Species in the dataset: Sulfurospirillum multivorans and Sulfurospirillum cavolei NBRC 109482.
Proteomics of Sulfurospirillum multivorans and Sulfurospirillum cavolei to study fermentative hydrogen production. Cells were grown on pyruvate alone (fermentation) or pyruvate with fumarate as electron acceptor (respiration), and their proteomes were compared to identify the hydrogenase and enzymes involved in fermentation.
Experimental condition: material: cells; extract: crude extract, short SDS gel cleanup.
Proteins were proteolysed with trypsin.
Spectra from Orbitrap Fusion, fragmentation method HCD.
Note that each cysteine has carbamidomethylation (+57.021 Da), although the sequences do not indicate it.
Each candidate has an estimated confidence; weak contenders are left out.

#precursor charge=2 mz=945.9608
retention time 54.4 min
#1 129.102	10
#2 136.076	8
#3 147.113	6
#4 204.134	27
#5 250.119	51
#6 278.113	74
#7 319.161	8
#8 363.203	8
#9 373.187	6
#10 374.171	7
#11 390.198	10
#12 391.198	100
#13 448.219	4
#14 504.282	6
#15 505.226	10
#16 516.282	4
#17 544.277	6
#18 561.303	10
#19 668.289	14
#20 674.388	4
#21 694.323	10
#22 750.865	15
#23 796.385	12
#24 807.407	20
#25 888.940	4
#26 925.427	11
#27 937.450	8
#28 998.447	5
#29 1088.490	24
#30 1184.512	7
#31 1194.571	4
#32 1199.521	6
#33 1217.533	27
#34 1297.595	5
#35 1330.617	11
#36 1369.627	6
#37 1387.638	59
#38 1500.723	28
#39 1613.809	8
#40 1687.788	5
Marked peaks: [(147.113, "y1"), (204.134, "y2"), (319.161, "y3"), (390.198, "y4"), (505.226, "y5"), (668.289, "y6"), (796.385, "y7"), (925.427, "y8"), (1088.490, "y9"), (1217.533, "y10"), (1330.617, "y11"), (1387.638, "y12"), (694.323, "y12^2+"), (1500.723, "y13"), (750.865, "y13^2+"), (1613.809, "y14"), (807.407, "y14^2+"), (888.940, "y15^2+"), (278.113, "b2"), (391.198, "b3"), (504.282, "b4"), (561.303, "b5"), (674.388, "b6"), (1687.788, "b14"), (129.102, "y1-18"), (1199.521, "y10-18"), (1369.627, "y12-18"), (373.187, "b3-18"), (374.171, "b3-17"), (544.277, "b5-17"), (250.119, "a2"), (363.203, "a3"), (937.450, "precursor-17^2+"), (136.076, "immonium Y")]
What it could be:
- NYLLGLEYEKYDADGK [confident]
Modifications: none
Formula: C86H127N19O29
Monoisotopic mass: 1889.9047 Da
Mass error: +1.2 ppm
Share of listed intensity explained: 96%
Cleavages seen: 15 of 15
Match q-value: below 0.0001
Protein: Outer membrane protein (SMUL_1271, A0AA86AMV4)
Residues the ladder does not order: none